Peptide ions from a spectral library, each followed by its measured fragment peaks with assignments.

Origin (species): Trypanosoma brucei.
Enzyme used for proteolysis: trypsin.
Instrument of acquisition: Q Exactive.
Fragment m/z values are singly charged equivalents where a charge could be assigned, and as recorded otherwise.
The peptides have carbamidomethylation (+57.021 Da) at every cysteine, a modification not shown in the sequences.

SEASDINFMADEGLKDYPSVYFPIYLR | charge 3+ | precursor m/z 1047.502
107.615(5),112.250(5),117.629(5),120.081(22) = imm(F),
126.055(8),129.103(40),136.076(16) = imm(Y),157.135(7),
168.918(5),175.119(35) = y1,183.150(5),189.087(59) = a2,
206.260(4),210.026(5),217.082(100) = b2,267.151(7),
274.105(14) = internal ASD,288.119(29) = b3,303.152(8),325.187(9),
353.181(10),451.271(6) = y3,472.169(25) = b5-H2O,490.179(31) = b5,
585.246(6) = b6-H2O,603.272(6),661.408(64) = y5,808.471(22) = y6,
837.382(6),848.386(6),857.380(6),907.483(6) = y15-NH3^2,
916.500(7),945.555(28),971.537(81) = y7,994.560(7),
1038.530(10),1053.142(6),1074.030(11),1157.637(10) = y9,
1217.018(8),1254.687(88) = y10,1255.673(36),1256.648(8),
1326.661(10),1340.630(6),1346.705(7),1417.760(13) = y11,
1460.790(7),1463.181(9),1532.771(10) = y12,1831.918(6),
2277.115(50) = y19,2424.191(26) = y20,2538.216(95) = y21
Estimated probability: 99%